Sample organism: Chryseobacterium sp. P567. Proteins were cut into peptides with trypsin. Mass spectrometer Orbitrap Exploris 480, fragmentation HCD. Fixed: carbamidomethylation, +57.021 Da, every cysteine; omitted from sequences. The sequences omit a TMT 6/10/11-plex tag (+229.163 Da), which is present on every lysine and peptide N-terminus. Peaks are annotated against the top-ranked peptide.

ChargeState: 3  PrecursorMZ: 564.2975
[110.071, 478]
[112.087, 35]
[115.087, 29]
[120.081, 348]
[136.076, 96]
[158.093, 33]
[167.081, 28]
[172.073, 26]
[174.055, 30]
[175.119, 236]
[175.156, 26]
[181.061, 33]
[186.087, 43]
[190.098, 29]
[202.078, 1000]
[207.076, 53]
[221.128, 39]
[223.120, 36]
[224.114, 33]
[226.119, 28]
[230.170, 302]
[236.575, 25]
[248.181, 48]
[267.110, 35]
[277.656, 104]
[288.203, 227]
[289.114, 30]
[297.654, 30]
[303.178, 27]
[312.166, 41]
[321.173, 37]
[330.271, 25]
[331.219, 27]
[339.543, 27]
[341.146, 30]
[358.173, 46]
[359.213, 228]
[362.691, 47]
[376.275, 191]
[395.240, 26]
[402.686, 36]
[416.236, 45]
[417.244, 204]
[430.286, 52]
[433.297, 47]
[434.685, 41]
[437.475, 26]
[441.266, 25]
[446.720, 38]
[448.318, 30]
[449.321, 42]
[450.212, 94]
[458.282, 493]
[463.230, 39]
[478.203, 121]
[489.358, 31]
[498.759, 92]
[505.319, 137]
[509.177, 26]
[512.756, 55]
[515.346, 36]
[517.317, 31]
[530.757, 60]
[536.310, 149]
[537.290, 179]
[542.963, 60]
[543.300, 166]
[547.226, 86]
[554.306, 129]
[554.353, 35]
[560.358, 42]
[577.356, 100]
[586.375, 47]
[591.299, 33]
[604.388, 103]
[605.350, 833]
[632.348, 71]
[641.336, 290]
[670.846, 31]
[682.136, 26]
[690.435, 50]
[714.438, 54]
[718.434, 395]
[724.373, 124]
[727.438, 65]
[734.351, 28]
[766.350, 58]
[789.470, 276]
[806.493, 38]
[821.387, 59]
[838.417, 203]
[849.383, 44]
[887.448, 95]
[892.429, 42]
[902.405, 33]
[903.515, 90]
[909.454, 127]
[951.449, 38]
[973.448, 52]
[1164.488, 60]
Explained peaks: y1 175.119, y2 288.203, y3 417.244, y4 554.306, y4²⁺ 277.656, y5 641.336, y5²⁺ 321.173, y7 902.405, y8 973.448, b1 359.213, b2 458.282, b3 605.350, b4 718.434, b5 789.470, b6 903.515, y1-NH3 158.093, y5-H2O²⁺ 312.166, y6-CH4SO 724.373, y7-CH4SO 838.417, y8-CH4SO 909.454, a1 331.219, a2 430.286, a3 577.356, a4 690.435, p-CH4SO³⁺ 542.963, internal AN 186.087, internal HE 267.110, imm H 110.071, imm R-NH3 112.087, imm F 120.081, tag ion 230.170
Peptide matches:
1. EVFLANM[Oxidation]SHEIR (near certain, 99%)
Modifications: oxidation on M7 | Molecular formula: C71[13C]4H120N19[15N]O22S